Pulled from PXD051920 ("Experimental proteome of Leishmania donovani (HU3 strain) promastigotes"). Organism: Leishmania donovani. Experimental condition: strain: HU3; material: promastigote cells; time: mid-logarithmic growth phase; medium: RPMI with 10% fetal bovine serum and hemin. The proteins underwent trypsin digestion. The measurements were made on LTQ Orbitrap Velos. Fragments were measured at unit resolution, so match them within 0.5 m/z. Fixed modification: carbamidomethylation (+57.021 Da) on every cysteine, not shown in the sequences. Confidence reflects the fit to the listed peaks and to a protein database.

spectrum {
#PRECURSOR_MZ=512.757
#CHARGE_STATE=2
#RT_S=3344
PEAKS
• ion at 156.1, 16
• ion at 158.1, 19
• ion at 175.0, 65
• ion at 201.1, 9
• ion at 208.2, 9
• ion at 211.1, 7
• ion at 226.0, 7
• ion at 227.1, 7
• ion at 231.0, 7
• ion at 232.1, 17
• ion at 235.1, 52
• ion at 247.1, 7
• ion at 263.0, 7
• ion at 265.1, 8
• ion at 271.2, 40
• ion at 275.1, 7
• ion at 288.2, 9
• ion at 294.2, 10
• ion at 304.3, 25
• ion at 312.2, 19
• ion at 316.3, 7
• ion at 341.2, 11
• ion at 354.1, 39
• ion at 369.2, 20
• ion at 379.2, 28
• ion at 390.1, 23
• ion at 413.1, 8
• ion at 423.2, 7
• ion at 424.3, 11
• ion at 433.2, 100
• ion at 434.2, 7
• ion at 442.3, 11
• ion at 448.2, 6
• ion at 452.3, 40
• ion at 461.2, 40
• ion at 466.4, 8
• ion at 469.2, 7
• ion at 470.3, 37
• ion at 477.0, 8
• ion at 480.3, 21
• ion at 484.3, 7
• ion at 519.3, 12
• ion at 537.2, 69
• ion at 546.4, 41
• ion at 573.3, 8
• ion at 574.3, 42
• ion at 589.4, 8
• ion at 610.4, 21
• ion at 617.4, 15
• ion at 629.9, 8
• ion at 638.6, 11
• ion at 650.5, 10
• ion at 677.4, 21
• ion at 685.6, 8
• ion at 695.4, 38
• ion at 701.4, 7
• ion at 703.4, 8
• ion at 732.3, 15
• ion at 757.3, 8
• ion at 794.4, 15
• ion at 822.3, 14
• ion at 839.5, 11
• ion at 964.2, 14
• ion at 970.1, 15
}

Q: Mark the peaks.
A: 175.0: y(1) +R; 232.1: y(2) +G; 379.2: y(3) +F; 480.3: y(4) +T; 537.2: y(5) +G; 695.4: y(7) +GT; 794.4: y(8) +V; 448.2: y(9)^2 +T; 231.0: b(2) +ET; 158.1: y(1)-NH3; 519.3: y(5)-H2O; 312.2: b(3)-H2O; 369.2: b(4)-H2O; 470.3: b(5)-H2O; 822.3: a(9)

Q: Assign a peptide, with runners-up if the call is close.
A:
1. ETVGTGTFGR - very strong, 99%

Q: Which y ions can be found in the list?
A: y1, y2, y3, y4, y5, y7, y8 and y9.